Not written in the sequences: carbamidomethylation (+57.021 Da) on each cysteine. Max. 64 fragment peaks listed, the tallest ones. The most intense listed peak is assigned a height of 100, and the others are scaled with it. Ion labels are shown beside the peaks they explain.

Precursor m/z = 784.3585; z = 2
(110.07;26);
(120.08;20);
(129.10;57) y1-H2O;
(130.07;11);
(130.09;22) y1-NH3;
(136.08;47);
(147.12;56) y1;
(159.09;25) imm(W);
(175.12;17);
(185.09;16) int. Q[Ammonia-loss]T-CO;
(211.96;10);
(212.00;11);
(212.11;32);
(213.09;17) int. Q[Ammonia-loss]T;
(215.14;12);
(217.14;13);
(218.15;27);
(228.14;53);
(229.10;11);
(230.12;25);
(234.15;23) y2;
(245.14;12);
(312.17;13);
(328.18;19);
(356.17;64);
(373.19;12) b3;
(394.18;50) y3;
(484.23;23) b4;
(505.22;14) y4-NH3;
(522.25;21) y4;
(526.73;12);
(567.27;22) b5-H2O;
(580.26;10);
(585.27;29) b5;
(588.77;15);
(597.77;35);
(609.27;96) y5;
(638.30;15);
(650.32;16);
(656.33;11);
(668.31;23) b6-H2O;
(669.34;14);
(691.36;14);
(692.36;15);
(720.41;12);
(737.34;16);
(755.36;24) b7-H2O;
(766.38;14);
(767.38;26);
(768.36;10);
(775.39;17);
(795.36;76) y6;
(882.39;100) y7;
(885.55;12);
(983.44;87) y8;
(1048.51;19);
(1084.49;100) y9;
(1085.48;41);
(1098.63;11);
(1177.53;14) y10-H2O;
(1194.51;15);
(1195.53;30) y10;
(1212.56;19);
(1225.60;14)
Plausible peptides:
- CIVQ[Ammonia-loss]TTSWSQCSK | 0.50
Measured neutral mass: 1566.702 Da

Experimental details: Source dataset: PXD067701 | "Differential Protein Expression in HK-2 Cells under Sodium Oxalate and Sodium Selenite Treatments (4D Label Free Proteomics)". Sample from Homo sapiens. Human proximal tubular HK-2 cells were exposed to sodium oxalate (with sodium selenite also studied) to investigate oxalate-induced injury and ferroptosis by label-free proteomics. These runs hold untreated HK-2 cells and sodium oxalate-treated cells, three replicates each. Sample details: strain: HK-2; material: cells; treatment: sodium oxalate. The protease used was trypsin. Tandem mass spectra were obtained on Q Exactive by means of HCD fragmentation.